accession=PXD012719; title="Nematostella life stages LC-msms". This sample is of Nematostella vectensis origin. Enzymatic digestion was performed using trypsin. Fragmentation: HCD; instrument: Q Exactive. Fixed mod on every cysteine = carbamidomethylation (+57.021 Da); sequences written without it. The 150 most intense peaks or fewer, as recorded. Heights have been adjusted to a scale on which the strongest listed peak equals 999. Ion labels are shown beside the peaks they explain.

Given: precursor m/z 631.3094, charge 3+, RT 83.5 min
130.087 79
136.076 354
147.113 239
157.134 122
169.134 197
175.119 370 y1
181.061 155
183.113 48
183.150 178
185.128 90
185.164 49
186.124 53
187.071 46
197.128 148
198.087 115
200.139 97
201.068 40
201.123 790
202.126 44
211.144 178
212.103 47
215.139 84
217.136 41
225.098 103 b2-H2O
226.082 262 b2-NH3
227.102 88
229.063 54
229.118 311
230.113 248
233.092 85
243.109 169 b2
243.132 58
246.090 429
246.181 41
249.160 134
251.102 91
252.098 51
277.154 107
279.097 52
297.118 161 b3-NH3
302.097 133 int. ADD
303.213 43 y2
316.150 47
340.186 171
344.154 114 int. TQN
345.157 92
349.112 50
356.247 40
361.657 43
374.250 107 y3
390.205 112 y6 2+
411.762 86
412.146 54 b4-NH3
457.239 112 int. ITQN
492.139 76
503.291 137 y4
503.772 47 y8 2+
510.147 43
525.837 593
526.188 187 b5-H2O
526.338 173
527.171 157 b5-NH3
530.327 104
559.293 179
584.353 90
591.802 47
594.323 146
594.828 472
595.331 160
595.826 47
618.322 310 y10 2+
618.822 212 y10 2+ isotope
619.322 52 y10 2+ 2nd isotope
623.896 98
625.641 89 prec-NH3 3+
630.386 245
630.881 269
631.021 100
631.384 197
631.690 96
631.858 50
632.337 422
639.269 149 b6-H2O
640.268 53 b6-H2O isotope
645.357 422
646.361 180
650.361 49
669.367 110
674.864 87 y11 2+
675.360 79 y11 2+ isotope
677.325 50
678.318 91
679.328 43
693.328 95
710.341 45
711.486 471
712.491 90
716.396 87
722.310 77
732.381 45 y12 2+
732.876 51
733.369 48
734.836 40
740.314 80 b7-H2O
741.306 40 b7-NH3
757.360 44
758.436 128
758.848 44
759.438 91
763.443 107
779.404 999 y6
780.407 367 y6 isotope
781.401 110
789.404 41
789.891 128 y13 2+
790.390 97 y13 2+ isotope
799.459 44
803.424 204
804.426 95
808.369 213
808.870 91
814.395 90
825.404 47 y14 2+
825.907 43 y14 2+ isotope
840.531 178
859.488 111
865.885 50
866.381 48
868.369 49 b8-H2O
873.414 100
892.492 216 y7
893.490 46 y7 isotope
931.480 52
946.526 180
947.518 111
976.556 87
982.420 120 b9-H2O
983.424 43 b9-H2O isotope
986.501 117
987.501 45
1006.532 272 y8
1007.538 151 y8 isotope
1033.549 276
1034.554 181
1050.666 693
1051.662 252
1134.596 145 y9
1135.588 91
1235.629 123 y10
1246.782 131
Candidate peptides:
* QNADDITQNIFEEAKR 0.99
Elemental formula: C79H126N24O30
Calculated mass: 1890.9072 Da
Precursor error: -0.4 ppm
Intensity explained: 30%
From protein: NSFL1 cofactor p47 (NEMVEDRAFT_v1g113586, A7SCW2)
Species: Nematostella vectensis
Looks chimeric with: APIRPDLVNFVHSNIAK/3 at m/z 631.02, with 147.11 = y1, 650.36 = b6, 669.37 = y6, 763.44 = b7, 976.56 = b9